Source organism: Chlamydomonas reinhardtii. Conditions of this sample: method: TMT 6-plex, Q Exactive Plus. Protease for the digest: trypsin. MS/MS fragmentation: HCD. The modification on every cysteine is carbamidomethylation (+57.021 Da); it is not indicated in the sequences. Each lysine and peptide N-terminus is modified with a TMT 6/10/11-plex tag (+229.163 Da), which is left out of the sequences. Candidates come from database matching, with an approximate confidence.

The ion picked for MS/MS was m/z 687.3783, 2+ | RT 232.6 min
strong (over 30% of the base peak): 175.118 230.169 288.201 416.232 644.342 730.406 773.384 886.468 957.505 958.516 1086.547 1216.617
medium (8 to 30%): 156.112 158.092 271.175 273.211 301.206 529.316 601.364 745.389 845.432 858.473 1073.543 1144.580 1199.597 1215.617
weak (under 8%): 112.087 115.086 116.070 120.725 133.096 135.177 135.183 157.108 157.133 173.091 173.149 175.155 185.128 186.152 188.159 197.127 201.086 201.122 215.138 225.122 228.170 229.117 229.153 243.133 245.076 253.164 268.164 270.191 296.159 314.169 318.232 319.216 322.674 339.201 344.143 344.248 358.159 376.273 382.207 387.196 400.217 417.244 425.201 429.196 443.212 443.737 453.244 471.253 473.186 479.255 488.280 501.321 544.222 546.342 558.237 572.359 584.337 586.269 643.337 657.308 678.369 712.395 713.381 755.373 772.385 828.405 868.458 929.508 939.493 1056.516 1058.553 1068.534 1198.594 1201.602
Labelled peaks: {"y1": 175.118, "y2": 288.201, "y3": 417.244, "y4": 488.280, "y5": 601.364, "y6": 730.406, "y7": 845.432, "y8": 958.516, "y9": 1073.543, "b1": 301.206, "b2": 416.232, "b3": 529.316, "b4": 644.342, "b5": 773.384, "b6": 886.468, "b7": 957.505, "b8": 1086.547, "y1-H2O": 157.108, "y1-NH3": 158.092, "y2-H2O": 270.191, "y2-NH3": 271.175, "y3-NH3": 400.217, "y4-NH3": 471.253, "y5-NH3": 584.337, "y6-H2O": 712.395, "y6-NH3": 713.381, "y7-NH3": 828.405, "y9-NH3": 1056.516, "b5-H2O": 755.373, "b6-H2O": 868.458, "b7-H2O": 939.493, "b8-H2O": 1068.534, "a1": 273.211, "a3": 501.321, "a5": 745.389, "a6": 858.473, "a7": 929.508, "a8": 1058.553, "prec-H2O++": 678.369, "int. LA-CO": 157.133, "int. AE-CO": 173.091, "int. LA": 185.128, "int. AE": 201.086, "int. DL-CO": 201.122, "int. EL-CO": 215.138, "int. EL-H2O": 225.122, "int. DL": 229.117, "int. EL": 243.133, "int. DE": 245.076, "int. ELA-H2O": 296.159, "int. ELA": 314.169, "int. DLD": 344.143, "int. LDE": 358.159, "int. DELA": 429.196, "int. ELAE": 443.212, "int. DLDE": 473.186, "imm(R-NH3)": 112.087, "intact tag": 230.169}
Sequence: ADLDELAELR (confidence 99%)
Chemical formula: C56[13C]4H101N14[15N]O21
Calculated mass: 1372.7401 Da
Precursor mass error: +1.4 ppm
Bond coverage: 9 of 9
From protein: Uncharacterized protein (CHLRE_03g161550v5, A8IFZ1)
Location: 571-580
Taxon: Chlamydomonas reinhardtii